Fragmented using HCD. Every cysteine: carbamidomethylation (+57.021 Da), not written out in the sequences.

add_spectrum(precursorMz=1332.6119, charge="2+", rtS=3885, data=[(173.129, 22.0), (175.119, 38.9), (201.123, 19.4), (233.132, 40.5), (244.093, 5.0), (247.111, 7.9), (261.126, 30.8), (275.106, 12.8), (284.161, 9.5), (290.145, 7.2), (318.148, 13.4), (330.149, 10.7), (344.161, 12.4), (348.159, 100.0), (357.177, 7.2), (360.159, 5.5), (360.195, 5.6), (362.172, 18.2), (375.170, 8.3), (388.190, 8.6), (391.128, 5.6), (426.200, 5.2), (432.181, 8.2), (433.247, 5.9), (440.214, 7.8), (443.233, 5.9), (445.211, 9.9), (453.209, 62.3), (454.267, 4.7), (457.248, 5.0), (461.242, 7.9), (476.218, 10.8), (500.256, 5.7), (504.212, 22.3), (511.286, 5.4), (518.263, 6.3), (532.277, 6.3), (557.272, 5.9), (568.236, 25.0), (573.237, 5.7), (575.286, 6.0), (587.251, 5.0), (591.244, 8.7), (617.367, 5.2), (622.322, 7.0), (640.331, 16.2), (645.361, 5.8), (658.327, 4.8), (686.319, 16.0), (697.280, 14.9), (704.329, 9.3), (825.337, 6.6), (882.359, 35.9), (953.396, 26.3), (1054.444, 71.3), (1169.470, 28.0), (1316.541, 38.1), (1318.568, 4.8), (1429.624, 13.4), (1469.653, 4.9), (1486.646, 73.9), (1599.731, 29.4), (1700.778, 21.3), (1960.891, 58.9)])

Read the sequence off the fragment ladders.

Precursor neutral mass is 2663.209 Da (m/z 1332.6119, charge state 2+).

y ions read from the C-terminal end; the starting point is water plus a proton (19.018):
y1 175.119: +156.101 = R
y2 290.145: +115.026 = D
y3 453.209: +163.064 = Y
y4 568.236: +115.027 = D
y5 697.280: +129.044 = E
y6 825.337: +128.057 = Q
y7 882.359: +57.022 = G
y8 953.396: +71.037 = A
y9 1054.444: +101.048 = T
y10 1169.470: +115.026 = D
y11 1316.541: +147.071 = F
y12 1429.624: +113.083 = L/I
y13 1486.646: +57.022 = G
y14 1599.731: +113.085 = L/I
y15 1700.778: +101.047 = T
y17 1960.891: +260.113 = maybe L/I + M(+15.99), or P + Y; order not shown
Gap from the last y ion to MH+: 703.33 = an unassigned stretch

From the N-terminus, the b series, with one proton (1.007) as its origin:
b2 201.123: +200.116 = maybe L/I + S, or T + V; order not shown
b3 348.159: +147.036 = M(+15.99)
b4 461.242: +113.083 = L/I
b5 518.263: +57.021 = G
b6 575.286: +57.023 = G
b7 704.329: +129.043 = E

Putting the steps together: <gap 200.116>M[+15.9949]LGGE<gap 260.113>TLGLFDTAGQEDYDR. This is not a full sequence. L is written for L/I.

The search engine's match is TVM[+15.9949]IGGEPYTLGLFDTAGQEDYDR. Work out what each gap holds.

200.116 Da is TV, whose residues add up to 200.116.
260.113 Da is PY, whose residues add up to 260.116.
Calculated mass 2663.206 Da; observed 2663.209 Da.

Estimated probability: 0.99
Labelled peaks: 175.119 = y1; 290.145 = y2; 453.209 = y3; 568.236 = y4; 697.280 = y5; 825.337 = y6; 882.359 = y7; 953.396 = y8; 1054.444 = y9; 1169.470 = y10; 1316.541 = y11; 1429.624 = y12; 1486.646 = y13; 1599.731 = y14; 1700.778 = y15; 1960.891 = y17; 201.123 = b2; 348.159 = b3; 461.242 = b4; 518.263 = b5; 575.286 = b6; 704.329 = b7; 284.161 = b3-CH4SO; 330.149 = b3-H2O; 443.233 = b4-H2O; 454.267 = b5-CH4SO; 500.256 = b5-H2O; 511.286 = b6-CH4SO; 557.272 = b6-H2O; 640.331 = b7-CH4SO; 686.319 = b7-H2O; 173.129 = a2; 433.247 = a4; 233.132 = internal M[+15.9949]I-CO; 244.093 = internal GGE; 247.111 = internal VM[+15.9949]; 261.126 = internal M[+15.9949]I; 318.148 = internal M[+15.9949]IG; 344.161 = internal PYT-H2O; 357.177 = internal IGGE; 360.195 = internal VM[+15.9949]I; 362.172 = internal PYT; 375.170 = internal M[+15.9949]IGG; 532.277 = internal PYTLG; 645.361 = internal PYTLGL